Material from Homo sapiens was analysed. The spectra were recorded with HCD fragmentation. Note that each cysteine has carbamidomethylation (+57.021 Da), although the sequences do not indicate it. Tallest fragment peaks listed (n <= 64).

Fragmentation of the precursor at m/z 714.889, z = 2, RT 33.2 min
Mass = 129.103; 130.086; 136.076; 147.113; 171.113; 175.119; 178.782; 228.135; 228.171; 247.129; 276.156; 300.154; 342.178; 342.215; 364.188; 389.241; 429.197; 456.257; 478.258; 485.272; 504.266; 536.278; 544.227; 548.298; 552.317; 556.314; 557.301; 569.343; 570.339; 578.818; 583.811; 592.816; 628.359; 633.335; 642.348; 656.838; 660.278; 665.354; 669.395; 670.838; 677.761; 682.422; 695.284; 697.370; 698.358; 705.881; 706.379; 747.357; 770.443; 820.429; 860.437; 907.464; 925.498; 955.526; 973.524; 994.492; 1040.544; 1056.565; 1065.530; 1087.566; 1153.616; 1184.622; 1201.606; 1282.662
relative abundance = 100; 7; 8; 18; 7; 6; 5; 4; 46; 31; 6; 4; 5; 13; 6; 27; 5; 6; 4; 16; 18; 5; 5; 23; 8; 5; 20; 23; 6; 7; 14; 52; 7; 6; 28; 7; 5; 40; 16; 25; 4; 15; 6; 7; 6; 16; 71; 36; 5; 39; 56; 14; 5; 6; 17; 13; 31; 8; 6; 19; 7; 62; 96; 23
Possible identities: {"VKNNLLNEDLEK": "99%"}
Modified residues: none
Elemental formula: C61H105N17O22
Theoretical neutral mass: 1427.7620 Da
Bond coverage: 10 of 11
Taxon: Homo sapiens
Stretches of unproven order: N7-E8
Assignments: 147.113 -> y1, 276.156 -> y2, 389.241 -> y3, 504.266 -> y4, 747.357 -> y6, 860.437 -> y7, 973.524 -> y8, 1087.566 -> y9, 1201.606 -> y10, 665.354 -> y11²⁺, 228.171 -> b2, 342.215 -> b3, 456.257 -> b4, 569.343 -> b5, 682.422 -> b6, 925.498 -> b8, 1040.544 -> b9, 1153.616 -> b10, 1282.662 -> b11, 129.103 -> y1-H2O, 130.086 -> y1-NH3, 955.526 -> y8-H2O, 478.258 -> y8-H2O²⁺, 656.838 -> y11-NH3²⁺, 552.317 -> b5-NH3, 705.881 -> p-H2O²⁺, 706.379 -> p-NH3²⁺, 228.135 -> internal-NL, 342.178 -> internal-NNL